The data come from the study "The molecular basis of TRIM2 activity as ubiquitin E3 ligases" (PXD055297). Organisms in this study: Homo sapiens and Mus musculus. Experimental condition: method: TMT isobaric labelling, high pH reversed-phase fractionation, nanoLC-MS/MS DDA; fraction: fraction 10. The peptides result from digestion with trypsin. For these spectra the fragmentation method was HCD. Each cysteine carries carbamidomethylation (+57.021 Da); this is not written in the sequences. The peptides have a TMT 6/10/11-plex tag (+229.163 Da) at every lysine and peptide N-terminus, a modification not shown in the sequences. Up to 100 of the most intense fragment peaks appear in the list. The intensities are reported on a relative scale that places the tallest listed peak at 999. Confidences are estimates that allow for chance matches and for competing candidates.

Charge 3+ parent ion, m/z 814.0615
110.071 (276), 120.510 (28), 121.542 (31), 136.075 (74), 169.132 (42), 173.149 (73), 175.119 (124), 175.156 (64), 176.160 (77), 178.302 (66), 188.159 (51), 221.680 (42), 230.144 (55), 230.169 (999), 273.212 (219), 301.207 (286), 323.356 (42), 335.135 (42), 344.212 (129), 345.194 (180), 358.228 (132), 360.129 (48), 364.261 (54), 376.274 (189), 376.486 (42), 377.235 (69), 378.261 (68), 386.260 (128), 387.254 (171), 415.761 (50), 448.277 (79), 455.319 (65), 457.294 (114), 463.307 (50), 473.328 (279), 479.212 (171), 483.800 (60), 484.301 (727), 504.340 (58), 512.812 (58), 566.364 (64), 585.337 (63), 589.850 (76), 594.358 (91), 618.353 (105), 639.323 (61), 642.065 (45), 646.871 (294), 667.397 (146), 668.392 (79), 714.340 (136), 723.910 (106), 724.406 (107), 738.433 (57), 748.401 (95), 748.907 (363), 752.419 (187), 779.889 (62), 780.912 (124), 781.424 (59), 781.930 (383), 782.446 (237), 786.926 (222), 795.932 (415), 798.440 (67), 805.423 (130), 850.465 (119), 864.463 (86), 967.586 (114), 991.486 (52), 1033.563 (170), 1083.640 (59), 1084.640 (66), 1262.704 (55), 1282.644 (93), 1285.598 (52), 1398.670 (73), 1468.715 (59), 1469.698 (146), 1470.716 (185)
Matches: {"APKPDGPGGGPGGSHMGGNYGD": 0.99}
Elemental formula: C98[13C]8H160N28[15N]2O34S | Error: -0.7 ppm | Matched intensity: 42% | Cleavages seen: 11 of 21 | Measured neutral mass: 2439.163 Da | Peptide ends: one end was not made by the enzyme | Order not shown by the fragments: P2-K3, P4-D5, P7-G8, P11-G12, M16-D22
Ion assignments: 230.169 -> tag ion | 484.301 -> b5²⁺ | 795.932 -> b14²⁺ | 646.871 -> b10²⁺ | 301.207 -> b1 | 110.071 -> imm(H) | 786.926 -> b14-H2O²⁺ | 273.212 -> a1 | 752.419 -> b13²⁺ | 667.397 -> PKPD internal | 724.406 -> b12²⁺ 13C | 723.910 -> b12²⁺ | 618.353 -> b9²⁺ | 864.463 -> b15²⁺ | 589.850 -> b8²⁺ | 136.075 -> imm(Y) | 378.261 -> b3²⁺ | 512.812 -> b6²⁺ | 335.135 -> GNY internal